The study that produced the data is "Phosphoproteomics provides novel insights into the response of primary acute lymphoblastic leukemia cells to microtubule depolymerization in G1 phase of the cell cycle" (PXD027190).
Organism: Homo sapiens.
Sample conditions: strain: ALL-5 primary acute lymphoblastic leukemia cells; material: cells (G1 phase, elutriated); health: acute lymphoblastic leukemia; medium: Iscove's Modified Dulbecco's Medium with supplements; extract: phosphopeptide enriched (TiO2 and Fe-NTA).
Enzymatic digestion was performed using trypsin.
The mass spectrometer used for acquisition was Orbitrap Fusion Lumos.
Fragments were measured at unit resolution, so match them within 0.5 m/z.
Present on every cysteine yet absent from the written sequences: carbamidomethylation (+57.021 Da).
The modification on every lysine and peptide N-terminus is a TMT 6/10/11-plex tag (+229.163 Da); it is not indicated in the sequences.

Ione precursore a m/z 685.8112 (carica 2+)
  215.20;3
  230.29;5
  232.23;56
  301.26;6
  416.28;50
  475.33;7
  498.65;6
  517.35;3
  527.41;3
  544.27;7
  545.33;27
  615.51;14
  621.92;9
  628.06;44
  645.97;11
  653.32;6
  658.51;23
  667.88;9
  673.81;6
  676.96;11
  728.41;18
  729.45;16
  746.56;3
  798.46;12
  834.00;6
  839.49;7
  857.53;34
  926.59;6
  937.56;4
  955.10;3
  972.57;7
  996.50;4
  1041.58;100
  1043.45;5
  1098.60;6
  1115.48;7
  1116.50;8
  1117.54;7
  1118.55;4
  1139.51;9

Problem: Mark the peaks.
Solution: {"b8-H3PO4": 1041.58, "y2": 232.23, "b2": 416.28, "y8-H3PO4": 857.53, "b3": 545.33, "b4": 658.51, "y7-H3PO4": 728.41, "b5": 729.45, "b6-H3PO4": 798.46, "p-H2O++": 676.96, "b8": 1139.51, "y4": 475.33, "y5-H3PO4": 544.27, "y9-H3PO4": 972.57, "b1": 301.26, "b7-H3PO4": 926.59, "b9-H3PO4": 1098.60, "y8-H2O": 937.56, "a7": 996.50, "y2-NH3": 215.20, "a3": 517.35, "b3-H2O": 527.41}

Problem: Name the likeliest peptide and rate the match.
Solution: ADELAS(+79.97)QDGR - confident

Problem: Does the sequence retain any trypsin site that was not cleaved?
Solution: Zero missed sites.

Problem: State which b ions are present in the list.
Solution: b1, b2, b3, b4, b5 and b8.

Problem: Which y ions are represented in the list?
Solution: y2 and y4.

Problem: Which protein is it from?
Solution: Serine/threonine-protein phosphatase 2A 56 kDa regulatory subunit gamma isoform (PPP2R5C, Q13362), residues 515 to 524.